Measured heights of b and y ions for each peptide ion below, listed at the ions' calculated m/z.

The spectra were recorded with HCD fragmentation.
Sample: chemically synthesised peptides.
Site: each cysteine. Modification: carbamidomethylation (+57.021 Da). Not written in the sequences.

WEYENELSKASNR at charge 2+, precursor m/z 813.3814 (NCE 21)
  655.8204 [100] y11++
  447.2310 [38] y4+
  662.3580 [37] y6+
  1018.5276 [33] y9+
  316.1292 [33] b2+
  775.4421 [25] y7+
  376.1939 [22] y3+
  1310.6335 [19] y11+
  1147.5702 [17] y10+
  904.4847 [14] y8+
  720.3417 [14] y12++
  575.3260 [12] y5+
  608.2351 [11] b4+
  851.3206 [11] b6+
  175.1190 [6] y1+
  1250.5688 [6] b10+
  1179.5317 [6] b9+
  964.4047 [6] b7+
  479.1925 [5] b3+

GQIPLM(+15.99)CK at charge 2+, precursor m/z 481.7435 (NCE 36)
  186.0873 [100] b2+
  664.3157 [40] y5+
  454.1789 [18] y3+
  307.1435 [17] y2+
  332.6615 [11] y5++
  567.2629 [9] y4+
  777.3997 [4] y6+
  299.1714 [3] b3+
  147.1128 [2] y1+
  509.3082 [2] b5+

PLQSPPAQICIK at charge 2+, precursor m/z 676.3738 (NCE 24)
  926.5128 [100] y8+
  1013.5448 [59] y9+
  339.2027 [58] b3+
  426.2347 [57] b4+
  211.1441 [29] b2+
  463.7600 [27] y8++
  1141.6034 [18] y10+
  571.3054 [18] y10++
  829.4600 [17] y7+
  147.1128 [10] y1+
  420.2275 [7] y3+
  627.8474 [7] y11++
  523.2875 [7] b5+
  533.3116 [6] y4+
  932.5200 [4] b9+
  507.2761 [4] y9++
  819.4359 [4] b8+
  661.3702 [3] y5+
  1205.6348 [3] b11+

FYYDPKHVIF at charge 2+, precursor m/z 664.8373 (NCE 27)
  166.0863 [100] y1+
  1050.5044 [99] b8+
  311.1390 [85] b2+
  525.7558 [79] b8++
  1018.5356 [68] y8+
  279.1703 [61] y2+
  582.2979 [59] b9++
  591.3031 [41] y9++
  951.4359 [32] b7+
  855.4723 [29] y7+
  589.2293 [21] b4+
  476.2216 [20] b7++

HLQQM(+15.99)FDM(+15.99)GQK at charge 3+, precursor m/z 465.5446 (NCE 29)
  507.2674 [100] b4+
  741.3236 [72] y6+
  594.2552 [64] y5+
  251.1503 [40] b2+
  327.6550 [36] b5++
  654.3028 [33] b5+
  379.2088 [32] b3+
  479.2282 [29] y4+
  254.1373 [29] b4++
  147.1128 [19] y1+
  332.1928 [18] y3+
  888.3590 [8] y7+
  371.1654 [6] y6++
  532.2204 [5] b8++
  458.7027 [4] b7++
  190.1080 [3] b3++
  275.1714 [3] y2+
  444.6831 [3] y7++
  916.3982 [3] b7+
  801.3712 [2] b6+

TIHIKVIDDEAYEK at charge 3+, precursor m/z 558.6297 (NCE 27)
  730.3750 [100] y12++
  869.3523 [27] y7+
  661.8455 [21] y11++
  352.1979 [17] b3+
  754.3254 [15] y6+
  215.1390 [15] b2+
  147.1128 [12] y1+
  1209.5997 [11] y10+
  639.2985 [10] y5+
  510.2558 [10] y4+
  982.4364 [10] y8+
  605.3035 [9] y10++
  1081.5048 [8] y9+
  692.4454 [7] b6+
  618.3351 [7] b11++
  460.7818 [6] b8++
  465.2820 [6] b4+
  403.2683 [6] b7++
  276.1554 [6] y2+
  439.2187 [6] y3+
  518.2953 [5] b9++
  593.3770 [4] b5+
  346.7263 [4] b6++
  582.8166 [3] b10++
  491.7218 [3] y8++
  699.8668 [2] b12++
  1235.6631 [2] b11+
  764.3881 [2] b13++
  786.9171 [2] y13++
  805.5294 [1] b7+
  297.1921 [1] b5++
  920.5564 [1] b8+
  1322.6838 [1] y11+
  435.1798 [1] y7++
  1164.6259 [1] b10+
  377.6663 [1] y6++
  1035.5834 [1] b9+

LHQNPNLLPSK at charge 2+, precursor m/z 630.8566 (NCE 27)
  251.1503 [100] b2+
  331.1976 [100] y3+
  1010.5629 [82] y9+
  574.3146 [61] y10++
  930.5156 [58] b8+
  882.5043 [37] y8+
  768.4614 [26] y7+
  379.2088 [23] b3+
  493.2518 [18] b4+
  444.2816 [13] y4+
  234.1448 [11] y2+
  409.2194 [8] b7++
  817.4315 [8] b7+
  704.3475 [7] b6+

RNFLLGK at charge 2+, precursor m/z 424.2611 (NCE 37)
  418.2197 [100] b3+
  531.3038 [84] b4+
  204.1343 [63] y2+
  147.1128 [45] y1+
  271.1513 [29] b2+
  644.3879 [16] b5+
  701.4093 [14] b6+
  317.2183 [11] y3+

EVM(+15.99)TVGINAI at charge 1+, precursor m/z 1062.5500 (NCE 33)
  376.1537 [100] b3+
  477.2014 [55] b4+
  633.2913 [29] b6+
  229.1183 [23] b2+
  317.1819 [14] y3+
  576.2698 [13] b5+
  746.3753 [8] b7+

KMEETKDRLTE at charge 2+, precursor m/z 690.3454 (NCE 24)
  626.2979 [100] y10++
  616.8188 [72] b10++
  1120.5481 [48] y9+
  862.4629 [33] y7+
  560.7776 [32] y9++
  991.5055 [29] y8+
  566.2950 [29] b9++
  1251.5885 [24] y10+
  260.1427 [20] b2+
  518.2933 [19] y4+
  619.2756 [12] b5+
  633.3203 [11] y5+
  389.1853 [8] b3+